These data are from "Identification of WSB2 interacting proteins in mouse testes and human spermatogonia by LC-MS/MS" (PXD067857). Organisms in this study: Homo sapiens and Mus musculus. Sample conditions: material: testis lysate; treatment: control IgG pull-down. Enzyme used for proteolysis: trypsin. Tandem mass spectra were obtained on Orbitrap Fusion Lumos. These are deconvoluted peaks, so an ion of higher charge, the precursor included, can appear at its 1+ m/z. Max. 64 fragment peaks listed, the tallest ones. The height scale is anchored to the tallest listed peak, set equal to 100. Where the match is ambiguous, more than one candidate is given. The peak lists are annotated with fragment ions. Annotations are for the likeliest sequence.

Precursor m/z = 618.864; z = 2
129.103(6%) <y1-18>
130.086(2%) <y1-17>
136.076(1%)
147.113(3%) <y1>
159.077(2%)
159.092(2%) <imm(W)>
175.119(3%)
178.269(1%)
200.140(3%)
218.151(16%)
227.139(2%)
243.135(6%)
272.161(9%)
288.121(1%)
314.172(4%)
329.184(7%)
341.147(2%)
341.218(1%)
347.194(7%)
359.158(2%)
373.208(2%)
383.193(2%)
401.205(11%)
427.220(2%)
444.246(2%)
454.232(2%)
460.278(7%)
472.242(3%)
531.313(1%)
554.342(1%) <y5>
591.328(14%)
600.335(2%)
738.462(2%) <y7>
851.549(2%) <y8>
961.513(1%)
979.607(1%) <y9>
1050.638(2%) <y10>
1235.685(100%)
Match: WAQLAIAAHKK
Reliability: very likely
Mods: none
Calculated monoisotopic mass: 1235.7139 Da
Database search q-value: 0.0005
Neutral mass: 1235.713 Da
Order not shown by the fragments: A5-I6, A7-K10